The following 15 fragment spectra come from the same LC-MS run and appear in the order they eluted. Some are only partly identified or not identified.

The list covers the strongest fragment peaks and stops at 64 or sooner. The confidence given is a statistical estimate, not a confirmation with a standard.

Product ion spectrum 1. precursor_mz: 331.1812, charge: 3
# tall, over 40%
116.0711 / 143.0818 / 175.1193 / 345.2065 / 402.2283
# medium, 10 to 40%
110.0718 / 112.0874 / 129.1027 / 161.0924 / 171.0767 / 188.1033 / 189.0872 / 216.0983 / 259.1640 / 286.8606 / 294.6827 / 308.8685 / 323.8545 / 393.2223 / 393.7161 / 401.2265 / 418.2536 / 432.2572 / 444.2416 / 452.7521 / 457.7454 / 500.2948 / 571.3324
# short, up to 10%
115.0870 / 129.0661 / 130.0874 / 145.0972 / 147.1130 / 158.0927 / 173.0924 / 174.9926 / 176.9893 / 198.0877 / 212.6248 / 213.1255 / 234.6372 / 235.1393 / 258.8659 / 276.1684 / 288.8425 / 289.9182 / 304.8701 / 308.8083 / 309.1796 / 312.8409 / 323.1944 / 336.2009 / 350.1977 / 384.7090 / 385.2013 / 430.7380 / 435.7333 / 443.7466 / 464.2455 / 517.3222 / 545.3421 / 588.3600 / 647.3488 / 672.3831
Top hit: STNTAVSRR
Estimated probability: 0.99
Other candidates: n/a
Share of listed intensity explained: 58% | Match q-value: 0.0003 | Protein: Arginine and glutamate-rich protein 1 (ARGLU1, Q9NWB6)
Interpreted peaks: Imm-R-NH3 at 112.0874 | int(TA-CO) at 145.0972 | y1-NH3+ at 158.0927 | a2+ at 161.0924 | b2-H2O+ at 171.0767 | int(TA) at 173.0924 | y1+ at 175.1193 | int(TN-CO) at 188.1033 | b2+ at 189.0872 | int(TN-H2O) at 198.0877 | int(TN) at 216.0983 | y4++ at 259.1640 | y5++ at 294.6827 | y6-H2O++ at 336.2009 | y6++ at 345.2065 | y7-H2O++ at 393.2223 | y7-NH3++ at 393.7161 | y3-NH3+ at 401.2265 | y7++ at 402.2283 | y3+ at 418.2536 | y8-H2O++ at 443.7466 | y8-NH3++ at 444.2416 | y8++ at 452.7521 | y4-NH3+ at 500.2948 | y4+ at 517.3222 | y5-NH3+ at 571.3324 | y5+ at 588.3600 | y6-NH3+ at 672.3831

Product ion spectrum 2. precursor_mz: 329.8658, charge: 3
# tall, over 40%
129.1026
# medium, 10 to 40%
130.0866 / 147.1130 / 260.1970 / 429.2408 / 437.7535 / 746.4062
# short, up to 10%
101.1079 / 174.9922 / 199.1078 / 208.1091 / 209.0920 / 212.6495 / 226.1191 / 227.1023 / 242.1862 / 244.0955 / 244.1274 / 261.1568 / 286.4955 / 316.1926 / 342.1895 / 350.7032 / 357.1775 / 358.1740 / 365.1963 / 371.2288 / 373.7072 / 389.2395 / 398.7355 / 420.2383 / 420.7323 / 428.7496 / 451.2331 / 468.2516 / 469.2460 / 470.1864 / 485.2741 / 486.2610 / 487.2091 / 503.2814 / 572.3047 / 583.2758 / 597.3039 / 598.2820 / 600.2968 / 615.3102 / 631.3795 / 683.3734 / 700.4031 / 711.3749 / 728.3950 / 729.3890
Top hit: IKDKNELK
Estimated probability: 0.99
Other candidates: n/a
Share of listed intensity explained: 78% | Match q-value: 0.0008
Interpreted peaks: Imm-K at 101.1079 | y1-H2O+ at 129.1026 | y1-NH3+ at 130.0866 | y1+ at 147.1130 | b2+ at 242.1862 | int(KD) at 244.1274 | y2+ at 260.1970 | y5++ at 316.1926 | int(NEL) at 357.1775 | int(DKN) at 358.1740 | y6-NH3++ at 365.1963 | y3-H2O+ at 371.2288 | y6++ at 373.7072 | y3+ at 389.2395 | y7-H2O++ at 428.7496 | y7-NH3++ at 429.2408 | y7++ at 437.7535 | y4-H2O+ at 485.2741 | y4-NH3+ at 486.2610 | y4+ at 503.2814 | y5+ at 631.3795 | a6+ at 700.4031 | b6-NH3+ at 711.3749 | b6+ at 728.3950 | y6+ at 746.4062

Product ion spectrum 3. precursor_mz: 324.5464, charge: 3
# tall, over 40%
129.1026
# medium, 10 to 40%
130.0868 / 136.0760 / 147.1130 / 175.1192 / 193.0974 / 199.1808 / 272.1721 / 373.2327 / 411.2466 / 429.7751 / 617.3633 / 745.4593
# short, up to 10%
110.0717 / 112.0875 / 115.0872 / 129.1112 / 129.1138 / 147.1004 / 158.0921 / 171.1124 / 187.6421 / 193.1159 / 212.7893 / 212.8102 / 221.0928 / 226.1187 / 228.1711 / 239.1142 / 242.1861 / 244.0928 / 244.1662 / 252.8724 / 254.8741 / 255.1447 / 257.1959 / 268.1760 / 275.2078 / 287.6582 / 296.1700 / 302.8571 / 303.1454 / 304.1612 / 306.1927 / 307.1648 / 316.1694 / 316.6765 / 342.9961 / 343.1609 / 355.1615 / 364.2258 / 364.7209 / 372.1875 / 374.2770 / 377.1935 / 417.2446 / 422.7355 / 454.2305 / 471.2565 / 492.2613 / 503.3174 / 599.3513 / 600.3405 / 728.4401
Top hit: IIKNEVKK
Estimated probability: 0.99
Other candidates: n/a
Share of listed intensity explained: 54% | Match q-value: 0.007 | Protein: Large ribosomal subunit protein eL14 (RPL14, P50914)
Interpreted peaks: y1-H2O+ at 129.1026 | y1-NH3+ at 130.0868 | y1+ at 147.1130 | y3++ at 187.6421 | a2+ at 199.1808 | y2-H2O+ at 257.1959 | y2+ at 275.2078 | int(NEV) at 343.1609 | y6-H2O++ at 364.2258 | y6-NH3++ at 364.7209 | int(KNE) at 372.1875 | y6++ at 373.2327 | y3+ at 374.2770 | y7++ at 429.7751 | int(KNEV) at 471.2565 | y4+ at 503.3174 | y5-H2O+ at 599.3513 | y5-NH3+ at 600.3405 | y5+ at 617.3633 | y6+ at 745.4593

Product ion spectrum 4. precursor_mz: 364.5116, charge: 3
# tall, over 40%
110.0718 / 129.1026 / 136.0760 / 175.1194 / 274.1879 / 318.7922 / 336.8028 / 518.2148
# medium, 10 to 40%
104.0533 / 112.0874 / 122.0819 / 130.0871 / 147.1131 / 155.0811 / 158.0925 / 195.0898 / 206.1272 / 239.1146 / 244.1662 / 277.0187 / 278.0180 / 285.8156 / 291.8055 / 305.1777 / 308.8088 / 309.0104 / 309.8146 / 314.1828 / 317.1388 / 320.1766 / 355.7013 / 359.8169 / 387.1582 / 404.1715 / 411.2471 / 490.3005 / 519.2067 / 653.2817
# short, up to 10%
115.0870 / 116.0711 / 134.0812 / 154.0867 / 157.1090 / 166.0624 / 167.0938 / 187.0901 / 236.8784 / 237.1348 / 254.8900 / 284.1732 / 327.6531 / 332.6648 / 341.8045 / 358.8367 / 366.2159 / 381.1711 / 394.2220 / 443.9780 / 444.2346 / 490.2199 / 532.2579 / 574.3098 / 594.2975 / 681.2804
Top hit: RC[Carbamidomethyl]SNYHVR
Estimated probability: 0.99
Other candidates: n/a
Share of listed intensity explained: 42% | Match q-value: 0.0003
Interpreted peaks: Imm-H at 110.0718 | Imm-R-NH3 at 112.0874 | Imm-Y at 136.0760 | y1-H2O+ at 157.1090 | y1-NH3+ at 158.0925 | y1+ at 175.1194 | y3++ at 206.1272 | y2+ at 274.1879 | b2+ at 317.1388 | precursor-NH3+++ at 358.8367 | y3-NH3+ at 394.2220 | b3+ at 404.1715 | y3+ at 411.2471 | a4+ at 490.2199 | b4+ at 518.2148 | y4+ at 574.3098 | a5+ at 653.2817 | b5+ at 681.2804

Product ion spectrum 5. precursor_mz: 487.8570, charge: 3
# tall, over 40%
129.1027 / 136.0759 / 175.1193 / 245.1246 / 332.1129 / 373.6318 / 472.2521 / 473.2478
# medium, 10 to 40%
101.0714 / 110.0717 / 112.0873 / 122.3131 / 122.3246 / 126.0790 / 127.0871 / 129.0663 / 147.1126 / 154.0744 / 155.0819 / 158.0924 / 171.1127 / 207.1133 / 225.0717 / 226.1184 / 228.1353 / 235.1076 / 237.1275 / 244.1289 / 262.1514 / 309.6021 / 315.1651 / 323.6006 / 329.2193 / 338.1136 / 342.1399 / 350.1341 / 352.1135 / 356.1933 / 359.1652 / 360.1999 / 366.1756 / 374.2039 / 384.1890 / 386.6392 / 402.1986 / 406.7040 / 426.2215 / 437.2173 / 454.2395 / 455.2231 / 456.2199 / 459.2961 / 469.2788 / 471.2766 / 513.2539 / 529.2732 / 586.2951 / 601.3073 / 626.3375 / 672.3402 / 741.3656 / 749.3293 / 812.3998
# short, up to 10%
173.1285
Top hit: none found

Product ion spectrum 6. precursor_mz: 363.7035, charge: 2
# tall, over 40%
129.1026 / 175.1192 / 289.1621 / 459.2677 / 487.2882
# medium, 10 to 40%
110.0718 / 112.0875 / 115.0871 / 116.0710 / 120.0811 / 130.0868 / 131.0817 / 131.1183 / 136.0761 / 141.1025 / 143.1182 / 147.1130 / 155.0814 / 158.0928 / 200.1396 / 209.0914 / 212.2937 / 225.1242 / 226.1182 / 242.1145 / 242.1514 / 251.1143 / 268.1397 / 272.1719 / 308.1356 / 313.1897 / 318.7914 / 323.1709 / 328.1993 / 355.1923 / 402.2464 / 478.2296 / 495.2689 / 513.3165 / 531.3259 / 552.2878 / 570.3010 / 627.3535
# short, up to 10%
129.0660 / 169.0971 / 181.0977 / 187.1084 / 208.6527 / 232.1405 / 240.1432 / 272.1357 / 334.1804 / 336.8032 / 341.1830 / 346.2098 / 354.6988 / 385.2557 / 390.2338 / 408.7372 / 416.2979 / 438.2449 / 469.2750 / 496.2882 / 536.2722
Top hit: [Gln->pyro-Glu]-QRGLGGR
Estimated probability: 0.99
Other candidates: n/a
Share of listed intensity explained: 36% | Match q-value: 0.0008 | Protein: Neurosecretory protein VGF (VGF, O15240)
Interpreted peaks: Imm-R-NH3 at 112.0875 | y1-NH3+ at 158.0928 | y1+ at 175.1192 | y2+ at 232.1405 | a2+ at 240.1432 | b2-NH3+ at 251.1143 | b2+ at 268.1397 | y3-NH3+ at 272.1357 | y3+ at 289.1621 | b3-NH3+ at 308.1356 | precursor-H2O++ at 354.6988 | precursor-NH3++ at 355.1923 | y4+ at 402.2464 | b4+ at 438.2449 | y5+ at 459.2677 | b5+ at 495.2689 | b6+ at 552.2878

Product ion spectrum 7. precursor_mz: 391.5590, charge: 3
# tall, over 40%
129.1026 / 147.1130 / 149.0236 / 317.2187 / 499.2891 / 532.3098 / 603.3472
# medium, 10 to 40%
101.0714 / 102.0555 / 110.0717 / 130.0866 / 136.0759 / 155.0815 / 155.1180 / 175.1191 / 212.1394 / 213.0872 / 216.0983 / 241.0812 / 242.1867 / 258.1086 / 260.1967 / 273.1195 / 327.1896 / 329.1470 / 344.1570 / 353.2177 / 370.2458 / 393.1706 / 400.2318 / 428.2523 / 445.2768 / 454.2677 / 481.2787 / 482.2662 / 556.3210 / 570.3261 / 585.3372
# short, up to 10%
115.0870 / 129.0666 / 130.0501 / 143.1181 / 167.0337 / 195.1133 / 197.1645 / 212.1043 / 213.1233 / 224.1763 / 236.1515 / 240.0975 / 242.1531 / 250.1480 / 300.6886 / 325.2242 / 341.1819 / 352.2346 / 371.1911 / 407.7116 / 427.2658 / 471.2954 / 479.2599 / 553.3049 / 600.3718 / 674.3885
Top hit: KIQEAASQGLK
Estimated probability: 0.99
Other candidates: n/a
Share of listed intensity explained: 69% | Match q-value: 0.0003 | Protein: Raftlin (RFTN1, Q14699)
Interpreted peaks: Imm-Q at 101.0714 | Imm-E at 102.0555 | y1-H2O+ at 129.1026 | y1-NH3+ at 130.0866 | y1+ at 147.1130 | int(SQ) at 216.0983 | b2-H2O+ at 224.1763 | int(QE-H2O) at 240.0975 | b2+ at 242.1867 | b4++ at 250.1480 | int(QE) at 258.1086 | y2+ at 260.1967 | int(SQG) at 273.1195 | y3+ at 317.2187 | int(QEA) at 329.1470 | int(ASQG) at 344.1570 | b3-H2O+ at 352.2346 | b3-NH3+ at 353.2177 | b3+ at 370.2458 | int(IQE) at 371.1911 | y4-H2O+ at 427.2658 | y4-NH3+ at 428.2523 | y4+ at 445.2768 | a4+ at 471.2954 | b4-H2O+ at 481.2787 | b4-NH3+ at 482.2662 | b4+ at 499.2891 | y5+ at 532.3098 | b5-NH3+ at 553.3049 | b5+ at 570.3261 | y6-H2O+ at 585.3372 | y6+ at 603.3472 | y7+ at 674.3885

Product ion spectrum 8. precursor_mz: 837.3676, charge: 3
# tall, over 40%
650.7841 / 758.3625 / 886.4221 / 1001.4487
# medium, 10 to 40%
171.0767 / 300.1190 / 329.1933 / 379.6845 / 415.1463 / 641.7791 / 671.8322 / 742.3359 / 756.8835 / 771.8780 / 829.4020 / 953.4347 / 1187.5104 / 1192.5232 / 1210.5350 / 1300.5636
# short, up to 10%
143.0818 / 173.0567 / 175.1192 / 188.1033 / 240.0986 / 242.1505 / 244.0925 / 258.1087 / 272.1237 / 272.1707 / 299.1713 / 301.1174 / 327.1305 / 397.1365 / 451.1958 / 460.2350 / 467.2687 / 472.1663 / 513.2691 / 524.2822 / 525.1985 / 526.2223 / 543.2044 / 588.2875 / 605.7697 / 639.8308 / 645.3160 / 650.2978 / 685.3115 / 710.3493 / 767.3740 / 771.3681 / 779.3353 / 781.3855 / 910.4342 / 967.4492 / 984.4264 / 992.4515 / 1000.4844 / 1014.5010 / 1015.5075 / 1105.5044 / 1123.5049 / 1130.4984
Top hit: unidentified

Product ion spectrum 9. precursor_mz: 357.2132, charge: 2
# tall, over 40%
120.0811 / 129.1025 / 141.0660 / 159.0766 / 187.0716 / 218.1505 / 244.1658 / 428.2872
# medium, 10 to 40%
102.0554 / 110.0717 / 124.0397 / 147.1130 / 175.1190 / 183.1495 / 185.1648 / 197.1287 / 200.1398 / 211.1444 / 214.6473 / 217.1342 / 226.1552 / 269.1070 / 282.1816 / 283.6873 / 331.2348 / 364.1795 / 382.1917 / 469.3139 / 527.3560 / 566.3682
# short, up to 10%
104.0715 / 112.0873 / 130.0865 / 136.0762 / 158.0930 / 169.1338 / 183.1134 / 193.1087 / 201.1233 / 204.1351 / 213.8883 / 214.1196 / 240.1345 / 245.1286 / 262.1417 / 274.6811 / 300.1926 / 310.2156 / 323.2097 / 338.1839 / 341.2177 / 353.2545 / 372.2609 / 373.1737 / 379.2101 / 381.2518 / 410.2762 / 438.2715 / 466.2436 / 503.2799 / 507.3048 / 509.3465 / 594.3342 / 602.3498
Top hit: GEVPLAK
Estimated probability: 0.98
Other candidates: n/a
Share of listed intensity explained: 49% | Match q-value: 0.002 | Protein: Raftlin (RFTN1, Q14699)
Interpreted peaks: Imm-E at 102.0554 | y1-H2O+ at 129.1025 | y1-NH3+ at 130.0865 | y1+ at 147.1130 | a2+ at 159.0766 | b2+ at 187.0716 | y2-H2O+ at 200.1398 | y2-NH3+ at 201.1233 | y4++ at 214.6473 | y2+ at 218.1505 | int(PLA) at 282.1816 | int(VPL) at 310.2156 | y3+ at 331.2348 | int(VPLA) at 381.2518 | y4-H2O+ at 410.2762 | y4+ at 428.2872 | y5+ at 527.3560

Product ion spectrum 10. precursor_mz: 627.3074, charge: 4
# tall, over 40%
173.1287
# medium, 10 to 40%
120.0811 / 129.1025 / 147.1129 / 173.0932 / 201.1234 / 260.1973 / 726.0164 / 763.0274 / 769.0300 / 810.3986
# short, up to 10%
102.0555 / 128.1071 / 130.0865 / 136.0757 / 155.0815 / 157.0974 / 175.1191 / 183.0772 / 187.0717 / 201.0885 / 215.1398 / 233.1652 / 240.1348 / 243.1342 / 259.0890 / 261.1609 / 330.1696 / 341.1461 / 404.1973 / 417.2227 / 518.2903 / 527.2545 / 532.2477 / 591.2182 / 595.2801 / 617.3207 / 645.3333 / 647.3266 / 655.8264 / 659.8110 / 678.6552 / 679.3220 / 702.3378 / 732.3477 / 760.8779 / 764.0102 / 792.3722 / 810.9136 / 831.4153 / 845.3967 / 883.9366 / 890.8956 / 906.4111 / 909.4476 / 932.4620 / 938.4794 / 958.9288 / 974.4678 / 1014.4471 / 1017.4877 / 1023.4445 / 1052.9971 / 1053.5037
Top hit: no reliable match
Some peaks fit a peptide that may have been co-isolated: EAFNM[Oxidation]IDQNR (2+, m/z 627.28): y1+ at 175.1191 | b2+ at 201.0885 | y3+ at 417.2227 | y4+ at 532.2477 | y5+ at 645.3333 | y6+ at 792.3722 | y7+ at 906.4111

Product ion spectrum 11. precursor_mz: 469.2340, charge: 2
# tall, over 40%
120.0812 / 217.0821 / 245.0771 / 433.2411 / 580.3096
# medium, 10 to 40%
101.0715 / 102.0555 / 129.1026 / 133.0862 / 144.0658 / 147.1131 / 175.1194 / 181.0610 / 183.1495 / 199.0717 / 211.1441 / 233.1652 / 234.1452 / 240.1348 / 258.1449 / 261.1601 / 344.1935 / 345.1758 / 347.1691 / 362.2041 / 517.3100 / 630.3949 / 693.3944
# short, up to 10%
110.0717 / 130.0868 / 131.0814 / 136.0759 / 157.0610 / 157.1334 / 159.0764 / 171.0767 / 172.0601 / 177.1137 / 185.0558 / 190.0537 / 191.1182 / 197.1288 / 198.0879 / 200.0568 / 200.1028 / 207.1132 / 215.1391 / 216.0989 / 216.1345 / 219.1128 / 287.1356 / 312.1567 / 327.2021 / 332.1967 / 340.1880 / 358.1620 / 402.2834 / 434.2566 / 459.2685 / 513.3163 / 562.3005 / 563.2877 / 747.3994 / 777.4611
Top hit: DEIFAQSK
Estimated probability: 0.95
Other candidates: n/a
Share of listed intensity explained: 65% | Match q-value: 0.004
Interpreted peaks: Imm-Q at 101.0715 | Imm-E at 102.0555 | Imm-F at 120.0812 | y1-H2O+ at 129.1026 | y1-NH3+ at 130.0868 | y1+ at 147.1131 | int(FA-CO) at 191.1182 | int(QS-H2O) at 198.0879 | int(AQ) at 200.1028 | int(QS) at 216.0989 | y2-H2O+ at 216.1345 | a2+ at 217.0821 | int(FA) at 219.1128 | int(IF-CO) at 233.1652 | y2+ at 234.1452 | b2+ at 245.0771 | int(IF) at 261.1601 | int(AQS) at 287.1356 | int(IFA) at 332.1967 | y3-H2O+ at 344.1935 | y3-NH3+ at 345.1758 | int(FAQ) at 347.1691 | b3+ at 358.1620 | y3+ at 362.2041 | y4+ at 433.2411 | y5-H2O+ at 562.3005 | y5-NH3+ at 563.2877 | y5+ at 580.3096 | y6+ at 693.3944

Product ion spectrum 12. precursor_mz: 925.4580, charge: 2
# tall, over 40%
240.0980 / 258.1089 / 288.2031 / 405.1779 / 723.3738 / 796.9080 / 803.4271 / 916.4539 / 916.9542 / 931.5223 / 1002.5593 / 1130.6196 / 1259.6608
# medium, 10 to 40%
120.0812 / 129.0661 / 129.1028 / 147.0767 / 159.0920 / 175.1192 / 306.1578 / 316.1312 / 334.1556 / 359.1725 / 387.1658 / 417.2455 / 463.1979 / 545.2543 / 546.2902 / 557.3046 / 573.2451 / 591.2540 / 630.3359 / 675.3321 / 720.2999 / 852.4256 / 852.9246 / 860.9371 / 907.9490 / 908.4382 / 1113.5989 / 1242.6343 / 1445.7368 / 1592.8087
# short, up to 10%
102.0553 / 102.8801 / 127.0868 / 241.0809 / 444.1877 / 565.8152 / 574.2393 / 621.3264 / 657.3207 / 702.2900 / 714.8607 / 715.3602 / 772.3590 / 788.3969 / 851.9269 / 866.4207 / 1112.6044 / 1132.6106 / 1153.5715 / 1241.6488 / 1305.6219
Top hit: EQFWEQAKKEEELR
Estimated probability: 0.99
Other candidates: n/a
Share of listed intensity explained: 89% | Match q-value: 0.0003
Interpreted peaks: a1+ at 102.0553 | Imm-F at 120.0812 | Imm-W at 159.0920 | y1+ at 175.1192 | b2-H2O+ at 240.0980 | b2-NH3+ at 241.0809 | b2+ at 258.1089 | y2+ at 288.2031 | int(FW-CO) at 306.1578 | int(WE) at 316.1312 | int(FW) at 334.1556 | b3-H2O+ at 387.1658 | b3+ at 405.1779 | y3+ at 417.2455 | int(WEQ) at 444.1877 | int(FWE) at 463.1979 | y4+ at 546.2902 | y9-NH3++ at 557.3046 | y9++ at 565.8152 | b4-H2O+ at 573.2451 | b4+ at 591.2540 | y10-H2O++ at 621.3264 | y10++ at 630.3359 | y5-H2O+ at 657.3207 | y5+ at 675.3321 | b5-H2O+ at 702.2900 | y11-NH3++ at 714.8607 | y11-NH3++ isotope at 715.3602 | b5+ at 720.2999 | y11++ at 723.3738 | y12-NH3++ at 788.3969 | y12++ at 796.9080 | y6+ at 803.4271 | y13-H2O++ at 851.9269 | y13-NH3++ at 852.4256 | y13-NH3++ isotope at 852.9246 | y13++ at 860.9371 | precursor-H2O++ at 916.4539 | precursor-NH3++ at 916.9542 | y7+ at 931.5223 | y8+ at 1002.5593 | y9-H2O+ at 1112.6044 | y9-NH3+ at 1113.5989 | y9+ at 1130.6196 | y10-H2O+ at 1241.6488 | y10-NH3+ at 1242.6343 | y10+ at 1259.6608 | y11+ at 1445.7368 | y12+ at 1592.8087

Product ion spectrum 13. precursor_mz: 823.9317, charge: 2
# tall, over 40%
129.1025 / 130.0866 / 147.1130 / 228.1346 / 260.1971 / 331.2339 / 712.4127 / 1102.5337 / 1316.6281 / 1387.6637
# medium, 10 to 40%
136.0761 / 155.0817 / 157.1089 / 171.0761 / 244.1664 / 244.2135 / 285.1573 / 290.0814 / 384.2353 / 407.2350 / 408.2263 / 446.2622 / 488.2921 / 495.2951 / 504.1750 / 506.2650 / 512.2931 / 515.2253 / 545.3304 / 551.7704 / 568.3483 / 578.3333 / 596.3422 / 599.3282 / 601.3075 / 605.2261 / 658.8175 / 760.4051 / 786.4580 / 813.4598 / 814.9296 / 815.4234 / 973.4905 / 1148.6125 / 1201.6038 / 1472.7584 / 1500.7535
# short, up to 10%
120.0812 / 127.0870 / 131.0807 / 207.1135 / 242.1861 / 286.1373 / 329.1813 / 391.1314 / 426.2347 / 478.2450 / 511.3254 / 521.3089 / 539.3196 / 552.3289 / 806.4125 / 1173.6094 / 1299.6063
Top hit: RQVQSLTC[Carbamidomethyl]EVDALK
Estimated probability: 0.99
Other candidates: n/a
Share of listed intensity explained: 74% | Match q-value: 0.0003
Interpreted peaks: y1-H2O+ at 129.1025 | y1-NH3+ at 130.0866 | y1+ at 147.1130 | int(QV) at 228.1346 | y2-H2O+ at 242.1861 | y2+ at 260.1971 | int(C[Carbamidomethyl]E) at 290.0814 | int(QSL) at 329.1813 | y3+ at 331.2339 | b3+ at 384.2353 | int(TC[Carbamidomethyl]E) at 391.1314 | b7++ at 407.2350 | y4+ at 446.2622 | b8-H2O++ at 478.2450 | int(C[Carbamidomethyl]EVD) at 504.1750 | b4+ at 512.2931 | y5+ at 545.3304 | b9++ at 551.7704 | b5+ at 599.3282 | b10++ at 601.3075 | b11++ at 658.8175 | b6+ at 712.4127 | b7+ at 813.4598 | precursor-H2O++ at 814.9296 | precursor-NH3++ at 815.4234 | b8+ at 973.4905 | b9+ at 1102.5337 | a10+ at 1173.6094 | b10+ at 1201.6038 | b11-NH3+ at 1299.6063 | b11+ at 1316.6281 | b12+ at 1387.6637 | y13-H2O+ at 1472.7584 | b13+ at 1500.7535

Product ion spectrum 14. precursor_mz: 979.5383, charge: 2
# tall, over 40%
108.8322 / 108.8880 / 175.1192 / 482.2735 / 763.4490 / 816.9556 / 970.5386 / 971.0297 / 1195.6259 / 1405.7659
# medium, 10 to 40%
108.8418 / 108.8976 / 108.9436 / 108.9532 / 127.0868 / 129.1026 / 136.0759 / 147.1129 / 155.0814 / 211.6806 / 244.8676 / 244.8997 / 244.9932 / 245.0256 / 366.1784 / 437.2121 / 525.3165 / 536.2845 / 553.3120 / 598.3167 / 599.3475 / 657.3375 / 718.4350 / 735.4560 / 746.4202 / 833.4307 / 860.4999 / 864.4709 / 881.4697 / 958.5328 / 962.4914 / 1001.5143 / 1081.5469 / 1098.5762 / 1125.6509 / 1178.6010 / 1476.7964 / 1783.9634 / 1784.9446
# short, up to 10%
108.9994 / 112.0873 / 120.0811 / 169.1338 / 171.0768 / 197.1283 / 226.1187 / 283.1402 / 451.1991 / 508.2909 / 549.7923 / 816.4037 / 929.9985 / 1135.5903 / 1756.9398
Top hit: VPERAPLPPPAPSQFQAR
Estimated probability: 0.99
Other candidates: n/a
Share of listed intensity explained: 62% | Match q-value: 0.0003 | Protein: Neurosecretory protein VGF (VGF, O15240)
Interpreted peaks: Imm-R-NH3 at 112.0873 | Imm-F at 120.0811 | a2+ at 169.1338 | y1+ at 175.1192 | b2+ at 197.1283 | b4+ at 482.2735 | a5+ at 525.3165 | b5-NH3+ at 536.2845 | y10++ at 549.7923 | b5+ at 553.3120 | y11++ at 598.3167 | a7+ at 735.4560 | b7-NH3+ at 746.4202 | b7+ at 763.4490 | y7-NH3+ at 816.4037 | y15++ at 816.9556 | y7+ at 833.4307 | b8+ at 860.4999 | y16++ at 881.4697 | y17++ at 929.9985 | precursor-H2O++ at 970.5386 | precursor-NH3++ at 971.0297 | y9+ at 1001.5143 | y10-NH3+ at 1081.5469 | y10+ at 1098.5762 | b11+ at 1125.6509 | y11-NH3+ at 1178.6010 | y11+ at 1195.6259 | y13+ at 1405.7659 | y14+ at 1476.7964 | b17+ at 1783.9634

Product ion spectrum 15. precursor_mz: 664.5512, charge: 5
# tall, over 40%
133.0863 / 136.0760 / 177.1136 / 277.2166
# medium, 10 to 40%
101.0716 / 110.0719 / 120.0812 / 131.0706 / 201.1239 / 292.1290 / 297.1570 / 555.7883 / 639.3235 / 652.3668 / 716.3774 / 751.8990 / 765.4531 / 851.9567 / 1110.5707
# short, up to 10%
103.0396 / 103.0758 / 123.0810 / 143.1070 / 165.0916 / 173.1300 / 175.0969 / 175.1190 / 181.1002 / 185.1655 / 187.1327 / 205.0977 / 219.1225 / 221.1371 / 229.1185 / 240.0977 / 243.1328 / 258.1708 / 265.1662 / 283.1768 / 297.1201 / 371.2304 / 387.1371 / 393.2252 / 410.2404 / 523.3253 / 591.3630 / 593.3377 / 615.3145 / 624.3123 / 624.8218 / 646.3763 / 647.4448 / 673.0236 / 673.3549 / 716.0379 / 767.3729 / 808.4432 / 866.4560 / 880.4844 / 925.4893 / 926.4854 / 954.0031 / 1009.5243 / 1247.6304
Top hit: DLPAQLLELYQQGFSLAALHPFVQPTHER
Estimated probability: 0.99
Other candidates: n/a
Share of listed intensity explained: 49% | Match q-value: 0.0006 | Protein: Raftlin (RFTN1, Q14699)
Interpreted peaks: Imm-Q at 101.0716 | Imm-H at 110.0719 | Imm-F at 120.0812 | Imm-Y at 136.0760 | y1+ at 175.1190 | a2+ at 201.1239 | b2+ at 229.1185 | int(GFS) at 292.1290 | int(PAQ) at 297.1570 | int(AALH) at 393.2252 | int(LPAQ) at 410.2404 | int(PAQLL) at 523.3253 | y9++ at 555.7883 | y10-H2O++ at 615.3145 | y10++ at 624.3123 | y5+ at 639.3235 | int(PAQLLE) at 652.3668 | y12++ at 716.3774 | y13++ at 751.8990 | y6+ at 767.3729 | y14++ at 808.4432 | y15++ at 851.9567 | y7+ at 866.4560 | b8+ at 880.4844 | y16++ at 925.4893 | y17++ at 954.0031 | y18-NH3++ at 1009.5243 | y9+ at 1110.5707 | y10+ at 1247.6304

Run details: Organisms in this study: Homo sapiens and Mus musculus. Mouse cerebellum lysed in 8 M urea, in-solution trypsin digestion, label-free nLC-ESI-MS/MS on Orbitrap Exploris 480; sacsin immunoprecipitation eluates from differentiated SH-SY5Y cells analysed on Q Exactive HF. Recorded for this sample: strain: SH-SY5Y; material: SH-SY5Y cells differentiated into neurons; genotype: wild type; treatment: anti-sacsin immunoprecipitation; extract: sacsin immunoprecipitation eluate; method: Q Exactive HF. Enzymatic digestion was performed using trypsin. Fragmentation by HCD.